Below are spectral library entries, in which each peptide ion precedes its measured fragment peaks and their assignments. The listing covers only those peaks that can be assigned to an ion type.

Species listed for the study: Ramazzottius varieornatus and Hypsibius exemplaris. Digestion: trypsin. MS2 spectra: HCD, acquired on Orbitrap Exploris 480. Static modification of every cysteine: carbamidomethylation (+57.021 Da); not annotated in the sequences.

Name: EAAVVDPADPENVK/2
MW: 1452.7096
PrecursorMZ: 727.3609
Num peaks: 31
171.113 7 int AV
173.092 10 a2
183.076 8 b2-H2O
201.087 24 b2
215.102 2 int VD
242.149 9 int AAV
254.113 19 b3-H2O
272.124 65 b3
284.124 7 int DPA
314.172 4 int VVD
341.147 6 int PEN
343.197 21 y3-NH3
353.180 17 b4-H2O
360.224 7 y3
371.193 32 b4
385.209 3 int AVVD
399.151 5 int DPAD
435.223 13 y8^2+
440.216 7 int PENV
470.260 4 b5
569.292 3 y5-NH3
586.319 77 y5
701.347 7 y6
772.389 3 y7
851.423 3 y8-H2O
869.436 100 y8
966.447 5 y9-H2O
984.463 55 y9
1083.533 53 y10
1182.603 7 y11
1253.641 4 y12
How sure: 0.99

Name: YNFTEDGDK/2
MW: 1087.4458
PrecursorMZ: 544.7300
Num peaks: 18
120.081 7 F immonium
129.102 8 y1-H2O
130.086 4 y1-NH3
136.076 100 Y immonium
147.113 5 y1
250.120 7 a2
261.088 11 b2-NH3
278.114 24 b2
319.160 15 y3
416.175 2 y4-H2O
434.190 11 y4
563.231 18 y5
664.277 26 y6
793.339 3 y7-H2O
811.346 39 y7
907.369 2 y8-H2O
908.362 15 y8-NH3
925.395 15 y8
How sure: 0.99